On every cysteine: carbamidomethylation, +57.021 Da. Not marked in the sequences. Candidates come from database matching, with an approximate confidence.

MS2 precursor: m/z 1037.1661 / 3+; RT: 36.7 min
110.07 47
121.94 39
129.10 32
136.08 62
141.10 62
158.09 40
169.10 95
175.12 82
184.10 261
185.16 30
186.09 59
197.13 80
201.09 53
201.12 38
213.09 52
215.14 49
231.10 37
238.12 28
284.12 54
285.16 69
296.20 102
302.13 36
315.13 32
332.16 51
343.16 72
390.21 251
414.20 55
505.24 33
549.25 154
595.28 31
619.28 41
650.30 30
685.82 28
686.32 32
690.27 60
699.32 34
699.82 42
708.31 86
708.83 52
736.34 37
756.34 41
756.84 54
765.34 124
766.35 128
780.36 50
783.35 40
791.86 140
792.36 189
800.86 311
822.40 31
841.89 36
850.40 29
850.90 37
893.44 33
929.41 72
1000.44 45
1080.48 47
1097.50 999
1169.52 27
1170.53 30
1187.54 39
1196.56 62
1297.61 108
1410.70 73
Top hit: ETAENYLGHTAK(succ)NAVITVPAYFNDSQR (prob. 99%)
Elemental formula: C136H205N37O47; Theoretical neutral mass: 3108.4789 Da; Cleavages seen: 16 of 26; Species: Mus musculus
Assignments: immonium H 110.07, immonium Y 136.08, PA-CO internal 141.10, y1-NH3 158.09, PA internal 169.10, y1 175.12, NA internal 186.09, VP internal 197.13, AE internal 201.09, TV internal 201.12, b2-H2O 213.09, IT internal 215.14, b2 231.10, b3-H2O 284.12, NAV internal 285.16, b3 302.13, AEN internal 315.13, PAY internal 332.16, K(succ)N internal 343.16, y3 390.21, AK(succ)N internal 414.20, y4 505.24, y9²⁺ 549.25, y5 619.28, b6-H2O 690.27, b12-H2O²⁺ 699.32, b12-H2O²⁺ 13C 699.82, b13-H2O²⁺ 756.34, b13-H2O²⁺ 13C 756.84, b13²⁺ 765.34, y6 766.35, b14-H2O²⁺ 791.86, b14-NH3²⁺ 792.36, b14²⁺ 800.86, b15-NH3²⁺ 841.89, b15²⁺ 850.40, b15²⁺ 13C 850.90, y7 929.41, y8 1000.44, y9-NH3 1080.48, y9 1097.50, b11-H2O 1169.52, b11-H2O 13C 1170.53, b11 1187.54, y10 1196.56, y11 1297.61, y12 1410.70

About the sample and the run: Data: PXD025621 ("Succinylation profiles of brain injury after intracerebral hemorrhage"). Taxon: Mus musculus. Sample conditions: strain: C57BL/6; material: brain tissue; treatment: sham (saline injection); time: 3 days after surgery; extract: succinyllysine-enriched peptides. Enzymatic digestion was performed using trypsin. Fragmentation: HCD; instrument: Q Exactive HF.